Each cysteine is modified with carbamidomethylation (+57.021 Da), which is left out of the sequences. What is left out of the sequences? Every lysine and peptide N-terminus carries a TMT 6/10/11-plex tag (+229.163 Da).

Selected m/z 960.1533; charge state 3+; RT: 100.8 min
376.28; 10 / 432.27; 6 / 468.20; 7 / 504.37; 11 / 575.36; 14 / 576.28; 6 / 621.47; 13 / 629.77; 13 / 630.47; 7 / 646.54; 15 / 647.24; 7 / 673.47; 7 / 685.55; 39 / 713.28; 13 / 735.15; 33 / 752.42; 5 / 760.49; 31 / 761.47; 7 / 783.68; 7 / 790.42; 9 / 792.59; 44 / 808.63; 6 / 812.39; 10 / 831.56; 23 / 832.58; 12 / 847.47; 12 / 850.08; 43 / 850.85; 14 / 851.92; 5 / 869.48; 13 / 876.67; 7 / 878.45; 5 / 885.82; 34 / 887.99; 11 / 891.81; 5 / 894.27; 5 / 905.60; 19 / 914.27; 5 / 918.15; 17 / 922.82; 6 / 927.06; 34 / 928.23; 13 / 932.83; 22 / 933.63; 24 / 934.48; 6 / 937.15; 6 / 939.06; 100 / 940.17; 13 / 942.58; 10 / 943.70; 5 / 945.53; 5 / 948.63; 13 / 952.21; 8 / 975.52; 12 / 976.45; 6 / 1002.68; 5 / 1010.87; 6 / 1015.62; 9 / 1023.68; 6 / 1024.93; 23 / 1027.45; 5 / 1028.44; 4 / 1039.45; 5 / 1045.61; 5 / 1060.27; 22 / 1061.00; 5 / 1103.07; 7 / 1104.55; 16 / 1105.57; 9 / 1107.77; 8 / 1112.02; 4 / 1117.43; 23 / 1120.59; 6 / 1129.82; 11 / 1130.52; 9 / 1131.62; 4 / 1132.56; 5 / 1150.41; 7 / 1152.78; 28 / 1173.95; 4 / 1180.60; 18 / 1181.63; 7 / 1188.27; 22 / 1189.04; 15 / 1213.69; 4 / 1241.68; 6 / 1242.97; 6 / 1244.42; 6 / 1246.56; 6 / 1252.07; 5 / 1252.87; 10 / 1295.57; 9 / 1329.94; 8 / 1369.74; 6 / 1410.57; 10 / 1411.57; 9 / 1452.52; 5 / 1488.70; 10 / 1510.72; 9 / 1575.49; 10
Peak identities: 376.28 is y1, 504.37 is y2, 575.36 is y3, 646.54 is y4, 760.49 is y5, 831.56 is y6, 1180.60 is y9, 1295.57 is y10, 1410.57 is y11, 887.99 is y14^2, 975.52 is b6, 1104.55 is b7, 1241.68 is b8, 621.47 is b8^2, 1369.74 is b9, 685.55 is b9^2, 735.15 is b10^2, 792.59 is b11^2, 850.08 is b12^2, 885.82 is b13^2, 1024.93 is b15^2, 1060.27 is b16^2, 1117.43 is b17^2, 1152.78 is b18^2, 1188.27 is b19^2, 1252.07 is b20^2, 1015.62 is b15-18^2, 1213.69 is a8, 576.28 is y3 M+1, 761.47 is y5 M+1, 832.58 is y6 M+1, 976.45 is b6 M+1, 1105.57 is b7 M+1, 1181.63 is y9 M+1, 1411.57 is y11 M+1
Candidate peptides:
  ILQEYVEHQVDDAMM(+15.99)ANAAQK, possible
  ILQEYVEHQVDDAM(+15.99)MANAAQK, possible
Positional isomers that this scan does not fully resolve.
Measured neutral mass: 2877.438 Da

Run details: The sample is from Homo sapiens. Recorded for this sample: fraction: 5. The proteins were cleaved with trypsin. Instrument and fragmentation method: Orbitrap Fusion Lumos, CID. Fragment masses are of low resolution, good to about 0.5 m/z.